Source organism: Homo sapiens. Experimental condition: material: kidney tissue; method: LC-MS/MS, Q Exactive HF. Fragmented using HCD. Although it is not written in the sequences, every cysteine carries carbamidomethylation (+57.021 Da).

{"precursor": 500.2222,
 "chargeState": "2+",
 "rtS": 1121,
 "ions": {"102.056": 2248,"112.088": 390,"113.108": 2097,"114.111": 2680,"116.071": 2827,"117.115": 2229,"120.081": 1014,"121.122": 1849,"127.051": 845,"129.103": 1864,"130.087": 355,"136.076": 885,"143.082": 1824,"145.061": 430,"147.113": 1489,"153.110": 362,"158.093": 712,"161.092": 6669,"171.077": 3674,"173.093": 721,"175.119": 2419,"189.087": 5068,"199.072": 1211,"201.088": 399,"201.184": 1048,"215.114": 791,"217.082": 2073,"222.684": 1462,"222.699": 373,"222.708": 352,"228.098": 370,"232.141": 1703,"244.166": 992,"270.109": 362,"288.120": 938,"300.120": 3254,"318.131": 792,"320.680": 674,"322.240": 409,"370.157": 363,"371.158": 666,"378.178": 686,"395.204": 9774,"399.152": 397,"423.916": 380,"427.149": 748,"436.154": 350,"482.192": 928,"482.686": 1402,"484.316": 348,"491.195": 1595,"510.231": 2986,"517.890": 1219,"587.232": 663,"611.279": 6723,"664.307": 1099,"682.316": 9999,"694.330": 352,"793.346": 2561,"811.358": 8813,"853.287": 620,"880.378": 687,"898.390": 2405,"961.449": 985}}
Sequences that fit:
1. TSEATDYGR - high
PTMs: none
Calculated monoisotopic mass: 998.4305 Da
Error: -0.7 ppm
From protein: Reticulocalbin-2 (RCN2, Q14257)
Precursor neutral mass: 998.430 Da
Order taken from the database: none
Marked peaks:
ion	m/z
immonium E	102.056
immonium R-NH3	112.088
immonium Y	136.076
y1-NH3+	158.093
a2+	161.092
b2-H2O+	171.077
internal AT	173.093
y1+	175.119
b2+	189.087
internal SE-H2O	199.072
internal EA	201.088
y2-NH3+	215.114
internal SE	217.082
y2+	232.141
internal SEA-H2O	270.109
internal SEA	288.120
b3-H2O+	300.120
b3+	318.131
b4-H2O+	371.158
y3-NH3+	378.178
y3+	395.204
y4+	510.231
b6-H2O+	587.232
y5+	611.279
y6-H2O+	664.307
y6+	682.316
y7-H2O+	793.346
y7+	811.358
y8-H2O+	880.378
y8+	898.390